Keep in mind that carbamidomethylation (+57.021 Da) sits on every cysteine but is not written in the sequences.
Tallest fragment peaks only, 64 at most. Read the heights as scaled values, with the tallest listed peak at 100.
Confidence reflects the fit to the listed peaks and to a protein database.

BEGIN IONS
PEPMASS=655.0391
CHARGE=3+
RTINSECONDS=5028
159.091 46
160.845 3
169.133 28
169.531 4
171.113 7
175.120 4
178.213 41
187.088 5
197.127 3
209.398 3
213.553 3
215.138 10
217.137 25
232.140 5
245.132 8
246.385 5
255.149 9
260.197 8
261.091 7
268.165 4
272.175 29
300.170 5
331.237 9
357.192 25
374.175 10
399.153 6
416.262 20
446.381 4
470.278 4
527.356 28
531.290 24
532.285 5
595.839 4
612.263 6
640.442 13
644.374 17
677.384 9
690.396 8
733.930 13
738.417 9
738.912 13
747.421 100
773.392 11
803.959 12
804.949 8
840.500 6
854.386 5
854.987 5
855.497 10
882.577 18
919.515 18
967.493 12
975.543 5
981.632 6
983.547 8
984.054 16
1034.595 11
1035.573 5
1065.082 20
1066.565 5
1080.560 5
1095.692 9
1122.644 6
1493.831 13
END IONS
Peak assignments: W immonium (159.091); b2 (171.113); y2 (260.197); PVA internal (268.165); y3 (331.237); b3 (357.192); PDGE internal (399.153); b4 (470.278); y5 (527.356); PDGENV internal (612.263); y6 (640.442); y13-H2O²⁺ (738.417); y13-NH3²⁺ (738.912); y13²⁺ (747.421); y14²⁺ (803.959); y7 (882.577); y8 (981.632); y9 (1095.692); y13 (1493.831)
Best candidate: GIWIPDGENVK[GG]IPVAIK
Reliability: firm, 99%
Runners-up: none
Elemental formula: C91H147N23O25
Calculated mass: 1962.0938 Da
Precursor error: +0.8 ppm
Explained intensity: 42%
Bond coverage: 10 of 16
Source protein: Receptor tyrosine-protein kinase erbB-2 (ERBB2, P04626)
Residues: 737-753
Observed mass: 1962.095 Da
Order not fixed by the main ion series: G1-I2, P5-E8, P13-V14, I16-K17

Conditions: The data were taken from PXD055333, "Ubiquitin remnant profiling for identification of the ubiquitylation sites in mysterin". Material from Homo sapiens was analysed. The sample: strain: HEK293T; material: cells; genotype: mysterin RING finger and ATPase mutant (H4014N/K2426A/K2775A) overexpression; extract: K-ε-GG ubiquitin remnant peptide enrichment. The enzyme used for digestion was trypsin. Acquisition details: instrument Orbitrap Fusion Lumos, fragmentation HCD.